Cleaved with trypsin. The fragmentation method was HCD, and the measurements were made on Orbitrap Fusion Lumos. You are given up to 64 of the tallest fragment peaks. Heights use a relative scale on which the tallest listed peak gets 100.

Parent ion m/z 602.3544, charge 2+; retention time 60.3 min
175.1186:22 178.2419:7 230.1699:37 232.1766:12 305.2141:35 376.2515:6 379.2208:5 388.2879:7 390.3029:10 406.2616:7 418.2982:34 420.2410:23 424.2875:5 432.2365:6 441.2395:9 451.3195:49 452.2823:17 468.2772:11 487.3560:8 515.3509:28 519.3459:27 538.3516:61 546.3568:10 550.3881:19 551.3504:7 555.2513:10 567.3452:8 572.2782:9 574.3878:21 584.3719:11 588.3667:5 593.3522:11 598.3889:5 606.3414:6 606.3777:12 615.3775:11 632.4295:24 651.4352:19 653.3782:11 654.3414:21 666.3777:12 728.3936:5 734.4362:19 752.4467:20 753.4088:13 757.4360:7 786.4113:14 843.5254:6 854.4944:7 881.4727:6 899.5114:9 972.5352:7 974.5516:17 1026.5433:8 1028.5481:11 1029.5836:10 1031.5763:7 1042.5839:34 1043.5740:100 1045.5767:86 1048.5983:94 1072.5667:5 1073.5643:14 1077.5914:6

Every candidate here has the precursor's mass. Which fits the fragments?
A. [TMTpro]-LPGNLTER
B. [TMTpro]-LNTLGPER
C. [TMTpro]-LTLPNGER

C fits best.

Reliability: 0.95
Ions assigned: 175.1186 -> y1; 305.2141 -> cleaved tag; 390.3029 -> a1; 418.2982 -> b1; 519.3459 -> b2; 555.2513 -> y5-NH3; 572.2782 -> y5; 593.3522 -> precursor-H2O^2; 632.4295 -> b3; 786.4113 -> y7; 843.5254 -> b5; 1029.5836 -> b7